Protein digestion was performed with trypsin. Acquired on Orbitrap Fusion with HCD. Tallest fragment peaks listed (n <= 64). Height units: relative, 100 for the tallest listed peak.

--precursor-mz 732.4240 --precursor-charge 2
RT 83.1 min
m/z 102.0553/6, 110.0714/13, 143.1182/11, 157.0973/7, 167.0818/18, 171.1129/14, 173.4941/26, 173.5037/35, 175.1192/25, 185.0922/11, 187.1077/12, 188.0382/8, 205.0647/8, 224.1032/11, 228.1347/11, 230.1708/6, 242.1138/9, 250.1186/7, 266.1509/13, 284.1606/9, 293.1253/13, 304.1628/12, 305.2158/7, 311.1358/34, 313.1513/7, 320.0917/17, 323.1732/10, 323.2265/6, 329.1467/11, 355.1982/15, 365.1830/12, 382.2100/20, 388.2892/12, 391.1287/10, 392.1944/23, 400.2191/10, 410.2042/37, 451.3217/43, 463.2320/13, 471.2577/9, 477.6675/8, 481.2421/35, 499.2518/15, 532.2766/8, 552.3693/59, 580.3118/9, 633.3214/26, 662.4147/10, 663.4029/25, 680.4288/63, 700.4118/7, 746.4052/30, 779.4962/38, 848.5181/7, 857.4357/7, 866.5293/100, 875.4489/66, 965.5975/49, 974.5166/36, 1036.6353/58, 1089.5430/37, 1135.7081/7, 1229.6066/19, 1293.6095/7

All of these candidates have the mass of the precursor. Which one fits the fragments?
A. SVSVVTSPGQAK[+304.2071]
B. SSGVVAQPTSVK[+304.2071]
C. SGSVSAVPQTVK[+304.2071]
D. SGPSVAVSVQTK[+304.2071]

Chosen: D (SGPSVAVSVQTK[+304.2071]).

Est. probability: 0.98
Ion assignments: y5 866.5293 | y3 680.4288 | y2 552.3693 | y7 1036.6353 | y6 965.5975 | y1 451.3217 | y4 779.4962 | b5-H2O 410.2042 | b6-H2O 481.2421 | b4-H2O 311.1358 | y3-NH3 663.4029 | internal PS-H2O 167.0818 | internal PSVA 355.1982 | b6 499.2518 | internal VA 171.1129 | internal PSV-H2O 266.1509 | internal SV 187.1077 | internal VQ 228.1347 | internal PS 185.0922 | b4 329.1467 | internal VA-CO 143.1182 | b3-H2O 224.1032 | y3-H2O 662.4147 | b7-H2O 580.3118 | b3 242.1138 | internal PSV 284.1606 | a6 471.2577 | internal PS-CO 157.0973 | y5-H2O 848.5181 | y8 1135.7081 | cleaved tag 305.2158